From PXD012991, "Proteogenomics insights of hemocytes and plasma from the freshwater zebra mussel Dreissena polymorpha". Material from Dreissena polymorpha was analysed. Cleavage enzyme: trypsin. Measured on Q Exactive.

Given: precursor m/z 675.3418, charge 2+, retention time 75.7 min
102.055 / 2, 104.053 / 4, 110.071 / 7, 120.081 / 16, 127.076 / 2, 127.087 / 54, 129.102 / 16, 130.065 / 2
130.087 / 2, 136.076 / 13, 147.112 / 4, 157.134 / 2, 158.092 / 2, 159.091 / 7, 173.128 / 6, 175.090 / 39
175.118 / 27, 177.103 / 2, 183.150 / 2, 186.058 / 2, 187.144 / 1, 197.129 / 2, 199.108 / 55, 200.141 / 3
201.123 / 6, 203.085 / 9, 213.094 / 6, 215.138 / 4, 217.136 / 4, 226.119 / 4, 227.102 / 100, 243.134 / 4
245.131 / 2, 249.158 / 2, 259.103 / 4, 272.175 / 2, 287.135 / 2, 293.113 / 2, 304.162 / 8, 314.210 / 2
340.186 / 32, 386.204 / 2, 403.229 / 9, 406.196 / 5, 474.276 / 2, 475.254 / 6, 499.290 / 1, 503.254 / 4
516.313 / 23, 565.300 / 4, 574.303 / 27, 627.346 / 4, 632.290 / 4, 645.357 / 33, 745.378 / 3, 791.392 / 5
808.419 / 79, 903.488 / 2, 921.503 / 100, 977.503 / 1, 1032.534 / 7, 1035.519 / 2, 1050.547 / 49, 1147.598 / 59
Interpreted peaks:
y1 +R	175.118
y2 +E	304.162
y3 +V	403.229
y4 +L	516.313
y5 +E	645.357
y6 +Y	808.419
y7 +L	921.503
y8 +E	1050.547
y9 +P	1147.598
y9++	574.303
b2 +AM	203.085
y1-NH3	158.092
y2-NH3	287.135
y3-NH3	386.204
y4-NH3	499.290
y5-H2O	627.346
y6-NH3	791.392
y7-H2O	903.488
y8-H2O	1032.534
y9-H2O++	565.300
a2	175.090
internal PE-CO	199.108
internal EL-CO	215.138
internal PE	227.102
internal EL	243.134
internal YE	293.113
internal PEL	340.186
internal ELY	406.196
internal PELYE	632.290
internal PELYEL	745.378
immonium E	102.055
immonium M	104.053
immonium Y	136.076
Putative peptide: AMPELYELVER
Confidence: 99%
Mods: none | Elemental formula: C60H96N14O19S | Error: -0.5 ppm | Share of listed intensity explained: 80% | Bond coverage: 9 of 10 | Source protein: alpha-L-fucosidase (DPMN_150076, A0A9D4J5Y6) | Residues: 182-192 | Stretches of unproven order: A1-M2